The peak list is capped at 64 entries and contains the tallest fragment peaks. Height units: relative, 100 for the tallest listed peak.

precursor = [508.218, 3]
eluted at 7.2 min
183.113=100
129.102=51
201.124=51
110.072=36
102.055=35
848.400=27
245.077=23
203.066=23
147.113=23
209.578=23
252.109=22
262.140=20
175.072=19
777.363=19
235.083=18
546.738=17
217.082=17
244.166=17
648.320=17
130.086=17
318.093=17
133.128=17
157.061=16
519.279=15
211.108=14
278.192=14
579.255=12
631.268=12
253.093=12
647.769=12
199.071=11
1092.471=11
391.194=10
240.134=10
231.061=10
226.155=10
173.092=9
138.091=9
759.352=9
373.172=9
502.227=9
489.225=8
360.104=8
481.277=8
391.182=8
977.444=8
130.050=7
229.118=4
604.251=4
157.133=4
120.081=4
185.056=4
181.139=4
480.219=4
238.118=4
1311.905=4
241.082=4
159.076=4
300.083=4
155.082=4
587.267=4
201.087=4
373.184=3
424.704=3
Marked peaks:
y_1 +K	147.113
y_2 +D	262.140
y_3 +E	391.182
y_4 +K	519.279
y_5 +E	648.320
y_6 +E	777.363
y_7 +A	848.400
y_7(2+)	424.704
y_8 +E	977.444
y_8(2+)	489.225
y_9 +D	1092.471
y_9(2+)	546.738
y_10(2+) +D	604.251
y_11(2+) +S	647.769
b_2 +EV	229.118
y_1-H2O	129.102
y_1-NH3	130.086
y_3-H2O	373.172
y_6-H2O	759.352
y_8-H2O(2+)	480.219
b_2-H2O	211.108
a_1	102.055
a_2	201.124
SDD-H2O internal	300.083
SDD internal	318.093
DDE internal	360.104
Putative peptide: EVSDDEAEEKEDK (confidence 99%)
Calculated mass: 1521.6318 Da; Explained intensity: 44%; Cleavages seen: 11 of 12; Observed mass: 1521.632 Da; Residues the ladder does not order: E1-V2

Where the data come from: Sample species: Homo sapiens. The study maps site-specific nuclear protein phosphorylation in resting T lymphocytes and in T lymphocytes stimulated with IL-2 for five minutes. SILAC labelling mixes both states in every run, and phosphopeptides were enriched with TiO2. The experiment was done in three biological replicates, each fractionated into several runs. Digestion was done with trypsin. Note that fragmentation was by HCD.